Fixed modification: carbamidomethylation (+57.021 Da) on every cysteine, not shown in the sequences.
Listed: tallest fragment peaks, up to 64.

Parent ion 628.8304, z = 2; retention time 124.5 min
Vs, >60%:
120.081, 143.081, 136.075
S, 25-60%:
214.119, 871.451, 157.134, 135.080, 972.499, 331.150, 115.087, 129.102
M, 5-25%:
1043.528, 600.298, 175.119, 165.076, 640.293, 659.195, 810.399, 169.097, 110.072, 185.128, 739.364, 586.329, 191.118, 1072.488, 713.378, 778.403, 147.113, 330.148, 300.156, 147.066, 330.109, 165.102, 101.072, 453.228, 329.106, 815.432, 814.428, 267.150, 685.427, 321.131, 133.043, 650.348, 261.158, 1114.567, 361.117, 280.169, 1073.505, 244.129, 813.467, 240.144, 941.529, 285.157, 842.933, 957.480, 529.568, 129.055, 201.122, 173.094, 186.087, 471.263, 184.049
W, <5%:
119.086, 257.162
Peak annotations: 175.119 [y1] | 453.228 [y3] | 600.298 [y4] | 713.378 [y5] | 814.428 [y6] | 871.451 [y7] | 972.499 [y8] | 1043.528 [y9] | 1114.567 [y10] | 143.081 [b2] | 214.119 [b3] | 285.157 [b4] | 267.150 [b4-H2O] | 115.087 [a2] | 257.162 [a4] | 173.094 [internal-AT] | 244.129 [internal-AAT] | 120.081 [imm F] | 815.432 [y6 M+1]
Matches:
* AAAATGTIFMFR [fairly high, 90%]
Formula: C57H89N15O15S
Theoretical neutral mass: 1255.6383 Da
Precursor error: +6.3 ppm
Bonds covered: 9 of 11
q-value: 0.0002
Residues the ladder does not order: M10-F11
Likely interfering peptide: ALDFAVSEYNK [z=2] - 147.113 [y1] | 185.128 [b2] | 261.158 [y2] | 300.156 [b3] | 640.293 [y5] | 739.364 [y6] | 810.399 [y7] | 1072.488 [y9]

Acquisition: The origin of the sample is Macaca mulatta. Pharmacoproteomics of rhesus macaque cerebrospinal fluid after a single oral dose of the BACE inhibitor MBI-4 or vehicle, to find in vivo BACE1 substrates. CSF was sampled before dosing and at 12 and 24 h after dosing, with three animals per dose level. Sample details: material: cerebrospinal fluid. The digest was prepared with trypsin. Spectra were recorded on Q Exactive using HCD fragmentation.